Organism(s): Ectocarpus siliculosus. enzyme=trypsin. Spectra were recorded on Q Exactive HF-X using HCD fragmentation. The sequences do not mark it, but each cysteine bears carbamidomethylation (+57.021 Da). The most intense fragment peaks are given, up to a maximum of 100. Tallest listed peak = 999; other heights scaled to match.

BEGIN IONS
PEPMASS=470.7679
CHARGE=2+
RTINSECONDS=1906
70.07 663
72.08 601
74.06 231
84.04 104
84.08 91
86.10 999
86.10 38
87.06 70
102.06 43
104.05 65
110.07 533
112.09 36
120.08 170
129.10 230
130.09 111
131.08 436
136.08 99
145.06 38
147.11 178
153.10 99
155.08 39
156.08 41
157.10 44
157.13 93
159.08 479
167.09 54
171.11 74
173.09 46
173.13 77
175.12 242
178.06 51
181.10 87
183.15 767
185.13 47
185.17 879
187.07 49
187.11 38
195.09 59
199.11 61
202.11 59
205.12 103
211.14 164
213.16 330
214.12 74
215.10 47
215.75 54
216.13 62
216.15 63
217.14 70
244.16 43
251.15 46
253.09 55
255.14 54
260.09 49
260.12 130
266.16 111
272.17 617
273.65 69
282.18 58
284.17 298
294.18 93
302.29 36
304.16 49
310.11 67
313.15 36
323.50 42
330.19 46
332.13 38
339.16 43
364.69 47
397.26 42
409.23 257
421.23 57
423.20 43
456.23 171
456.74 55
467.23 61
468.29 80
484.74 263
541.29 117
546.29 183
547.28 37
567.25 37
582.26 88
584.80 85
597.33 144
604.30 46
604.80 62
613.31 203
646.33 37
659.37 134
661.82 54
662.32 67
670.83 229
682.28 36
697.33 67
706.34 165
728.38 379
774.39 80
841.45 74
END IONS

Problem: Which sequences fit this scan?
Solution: VLMEAIHK
Chance of being right: 0.99
Not ruled out: none

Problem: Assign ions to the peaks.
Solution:
72.08  imm V
84.04  imm E-18
84.08  imm K-17
86.10  imm L/I
102.06  imm E
104.05  imm M
110.07  imm H
129.10  y1-18
130.09  y1-17
147.11  y1
185.17  a2
213.16  b2
266.16  y2-18
284.17  y2
332.13  internal MEA
364.69  y6^2
397.26  y3
421.23  y7^2
468.29  y4
597.33  y5
728.38  y6
841.45  y7

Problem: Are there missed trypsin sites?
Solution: None present.

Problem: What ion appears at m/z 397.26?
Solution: For m/z 397.26, the assignment is y3: the last 3 residues (IHK), charge 1+.

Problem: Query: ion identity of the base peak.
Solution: Ion imm L/I is the peak at m/z 86.10: the immonium ion of leucine or isoleucine.

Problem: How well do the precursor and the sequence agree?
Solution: Taking 470.7679 as the calculated m/z, the error equals +0.1 ppm.